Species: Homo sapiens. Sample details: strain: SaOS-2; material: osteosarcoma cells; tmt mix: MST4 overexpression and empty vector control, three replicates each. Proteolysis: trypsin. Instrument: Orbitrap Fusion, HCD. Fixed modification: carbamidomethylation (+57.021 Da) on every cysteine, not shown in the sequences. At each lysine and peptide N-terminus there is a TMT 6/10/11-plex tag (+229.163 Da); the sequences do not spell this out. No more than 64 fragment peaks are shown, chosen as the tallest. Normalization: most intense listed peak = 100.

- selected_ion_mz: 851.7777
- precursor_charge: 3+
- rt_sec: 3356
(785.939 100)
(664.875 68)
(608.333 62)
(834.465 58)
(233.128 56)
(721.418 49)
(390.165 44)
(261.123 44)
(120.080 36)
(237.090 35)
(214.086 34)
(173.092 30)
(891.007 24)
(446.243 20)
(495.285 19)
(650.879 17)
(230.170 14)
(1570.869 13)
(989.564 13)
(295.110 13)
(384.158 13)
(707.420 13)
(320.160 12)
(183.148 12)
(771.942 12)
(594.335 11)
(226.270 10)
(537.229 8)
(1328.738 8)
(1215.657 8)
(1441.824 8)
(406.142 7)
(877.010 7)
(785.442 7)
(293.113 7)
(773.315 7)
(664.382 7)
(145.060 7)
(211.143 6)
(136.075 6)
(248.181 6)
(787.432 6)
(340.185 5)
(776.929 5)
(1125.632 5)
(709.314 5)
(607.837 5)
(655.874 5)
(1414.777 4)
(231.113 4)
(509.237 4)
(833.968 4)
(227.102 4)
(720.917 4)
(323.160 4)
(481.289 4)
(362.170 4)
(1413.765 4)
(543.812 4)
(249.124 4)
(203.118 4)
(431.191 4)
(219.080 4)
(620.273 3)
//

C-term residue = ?
That is alanine (A).

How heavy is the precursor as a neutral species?
The calculation (m/z − 1.00728) × 3 returns 2552.311 Da.

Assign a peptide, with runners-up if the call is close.
TN[Deamidated]GKEPELLEPIPYEFM[Oxidation]A
Reliability: 98%

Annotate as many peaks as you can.
  120.080 F immonium
  136.075 Y immonium
  173.092 y_2-CH4SO+
  183.148 int(PI-CO)
  211.143 int(PI)
  219.080 y_2-H2O+
  227.102 int(EP)
  230.170 intact tag
  233.128 int(PY-CO)
  237.090 y_2+
  261.123 int(PY)
  293.113 int(YE)
  295.110 int(FM[Oxidation])
  320.160 y_3-CH4SO+
  340.185 int(PEL)
  384.158 y_3+
  390.165 int(PYE)
  446.243 b_2+
  495.285 b_5++
  537.229 int(PYEF)
  543.812 b_6++
  608.333 b_7++
  655.874 b_8-H2O++
  664.875 b_8++
  709.314 y_6-CH4SO+
  721.418 b_9++
  773.315 y_6+
  776.929 b_10-H2O++
  785.939 b_10++
  834.465 b_11++
  891.007 b_12++
  989.564 b_5+
  1215.657 b_7+
  1328.738 b_8+
  1441.824 b_9+
  1570.869 b_10+

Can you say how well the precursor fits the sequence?
From the calculated m/z, 851.7781, an error of -0.5 ppm follows.

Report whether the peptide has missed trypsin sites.
Yes: after K4 (1 in all).

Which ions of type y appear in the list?
y2, y3 and y6.